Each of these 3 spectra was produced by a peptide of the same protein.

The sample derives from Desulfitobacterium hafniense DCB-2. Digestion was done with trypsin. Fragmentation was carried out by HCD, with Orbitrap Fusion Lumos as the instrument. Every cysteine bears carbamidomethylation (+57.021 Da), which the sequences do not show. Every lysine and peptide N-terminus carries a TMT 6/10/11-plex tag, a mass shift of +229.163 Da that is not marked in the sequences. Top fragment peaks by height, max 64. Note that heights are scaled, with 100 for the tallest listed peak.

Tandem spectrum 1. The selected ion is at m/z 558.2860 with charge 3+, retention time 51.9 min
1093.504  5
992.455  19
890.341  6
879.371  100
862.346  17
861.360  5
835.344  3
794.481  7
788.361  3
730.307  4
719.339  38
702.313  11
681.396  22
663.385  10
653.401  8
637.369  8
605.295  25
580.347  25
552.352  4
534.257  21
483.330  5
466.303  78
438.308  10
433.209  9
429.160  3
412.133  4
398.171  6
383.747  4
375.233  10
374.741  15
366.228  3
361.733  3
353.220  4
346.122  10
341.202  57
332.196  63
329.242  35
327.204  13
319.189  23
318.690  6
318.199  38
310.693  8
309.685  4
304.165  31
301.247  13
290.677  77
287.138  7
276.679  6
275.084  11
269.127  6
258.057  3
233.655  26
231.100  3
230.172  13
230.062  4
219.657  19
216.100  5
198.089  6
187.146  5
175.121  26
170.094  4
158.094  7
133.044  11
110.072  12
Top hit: VHNTICNATEER (0.99)
Ion assignments: [(175.121, "y1+ +R"), (304.165, "y2+ +E"), (433.209, "y3+ +E"), (534.257, "y4+ +T"), (605.295, "y5+ +A"), (719.339, "y6+ +N"), (879.371, "y7+ +C"), (992.455, "y8+ +I"), (1093.504, "y9+ +T"), (329.242, "b1+ +V"), (466.303, "b2+ +H"), (233.655, "b2++"), (580.347, "b3+ +N"), (290.677, "b3++"), (681.396, "b4+ +T"), (341.202, "b4++"), (794.481, "b5+ +I"), (158.094, "y1-NH3+"), (287.138, "y2-NH3+"), (702.313, "y6-NH3+"), (861.360, "y7-H2O+"), (862.346, "y7-NH3+"), (663.385, "b4-H2O+"), (332.196, "b4-H2O++"), (301.247, "a1+"), (438.308, "a2+"), (552.352, "a3+"), (653.401, "a4+"), (198.089, "internal NT-H2O"), (216.100, "internal NT"), (231.100, "internal TE"), (275.084, "internal CN"), (346.122, "internal CNA"), (110.072, "imm H"), (133.044, "imm C(cam)"), (230.172, "intact tag")]

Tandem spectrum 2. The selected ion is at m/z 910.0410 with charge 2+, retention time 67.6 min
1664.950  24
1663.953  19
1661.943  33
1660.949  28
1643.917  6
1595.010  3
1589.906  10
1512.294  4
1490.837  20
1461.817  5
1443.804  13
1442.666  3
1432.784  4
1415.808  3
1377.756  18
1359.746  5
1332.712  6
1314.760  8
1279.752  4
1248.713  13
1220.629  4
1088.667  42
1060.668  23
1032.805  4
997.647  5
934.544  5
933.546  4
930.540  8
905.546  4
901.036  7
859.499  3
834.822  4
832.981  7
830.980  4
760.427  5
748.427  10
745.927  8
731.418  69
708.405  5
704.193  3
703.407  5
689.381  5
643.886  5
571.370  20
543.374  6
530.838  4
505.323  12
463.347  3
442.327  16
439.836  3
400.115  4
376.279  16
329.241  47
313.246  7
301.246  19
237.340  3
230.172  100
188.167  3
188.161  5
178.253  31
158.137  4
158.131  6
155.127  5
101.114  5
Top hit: VIECKPEEK (0.98)
Ion assignments: [(376.279, "y1+ +K"), (505.323, "y2+ +E"), (731.418, "y4+ +PE"), (1248.713, "y6+ +CK"), (1377.756, "y7+ +E"), (689.381, "y7++"), (1490.837, "y8+ +I"), (745.927, "y8++"), (329.241, "b1+ +V"), (442.327, "b2+ +I"), (571.370, "b3+ +E"), (1088.667, "b5+ +CK"), (1314.760, "b7+ +PE"), (1443.804, "b8+ +E"), (1359.746, "y7-H2O+"), (301.246, "a1+"), (543.374, "a3+"), (1060.668, "a5+"), (1415.808, "a8+"), (901.036, "precursor-H2O++"), (760.427, "internal IECK"), (230.172, "intact tag")]

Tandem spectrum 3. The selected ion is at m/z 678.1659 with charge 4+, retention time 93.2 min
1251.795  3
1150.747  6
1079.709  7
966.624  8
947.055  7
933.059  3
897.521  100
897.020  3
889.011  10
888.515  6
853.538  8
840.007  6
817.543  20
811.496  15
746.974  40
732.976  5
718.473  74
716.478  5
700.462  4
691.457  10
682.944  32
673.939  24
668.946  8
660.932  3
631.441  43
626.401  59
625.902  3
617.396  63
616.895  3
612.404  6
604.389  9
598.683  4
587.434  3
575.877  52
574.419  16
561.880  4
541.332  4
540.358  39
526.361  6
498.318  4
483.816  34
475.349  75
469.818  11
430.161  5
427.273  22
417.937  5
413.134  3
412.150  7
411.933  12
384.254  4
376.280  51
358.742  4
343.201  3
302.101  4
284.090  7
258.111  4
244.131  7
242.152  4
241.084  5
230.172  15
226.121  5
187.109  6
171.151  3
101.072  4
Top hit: KEHLLATLQEGDVVSGVVK (0.99)
Ion assignments: [(376.280, "y1+ +K"), (475.349, "y2+ +V"), (574.419, "y3+ +V"), (631.441, "y4+ +G"), (718.473, "y5+ +S"), (817.543, "y6+ +V"), (587.434, "b1+ +K"), (716.478, "b2+ +E"), (358.742, "b2++"), (853.538, "b3+ +H"), (427.273, "b3++"), (966.624, "b4+ +L"), (483.816, "b4++"), (1079.709, "b5+ +L"), (540.358, "b5++"), (1150.747, "b6+ +A"), (575.877, "b6++"), (384.254, "b6+++"), (1251.795, "b7+ +T"), (626.401, "b7++"), (417.937, "b7+++"), (682.944, "b8++ +L"), (746.974, "b9++ +Q"), (498.318, "b9+++"), (811.496, "b10++ +E"), (541.332, "b10+++"), (840.007, "b11++ +G"), (897.521, "b12++ +D"), (598.683, "b12+++"), (947.055, "b13++ +V"), (700.462, "y5-H2O+"), (617.396, "b7-H2O++"), (673.939, "b8-H2O++"), (888.515, "b12-H2O++"), (889.011, "b12-NH3++"), (187.109, "internal VS"), (226.121, "internal VSG-H2O"), (242.152, "internal LQ"), (244.131, "internal VSG"), (258.111, "internal QE"), (284.090, "internal EGD-H2O"), (302.101, "internal EGD"), (343.201, "internal TLQ"), (430.161, "internal QEGD"), (101.072, "imm Q"), (230.172, "intact tag")]

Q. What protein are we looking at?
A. 4-hydroxy-3-methylbut-2-enyl diphosphate reductase (ispH, B8G2Q3).

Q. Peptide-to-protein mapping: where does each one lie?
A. VHNTICNATEER (182-193), KEHLLATLQEGDVVSGVVK (461-479), VIECKPEEK (610-618).

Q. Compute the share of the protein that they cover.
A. Of the 661 residues in the protein, the peptides cover 40, or 6%.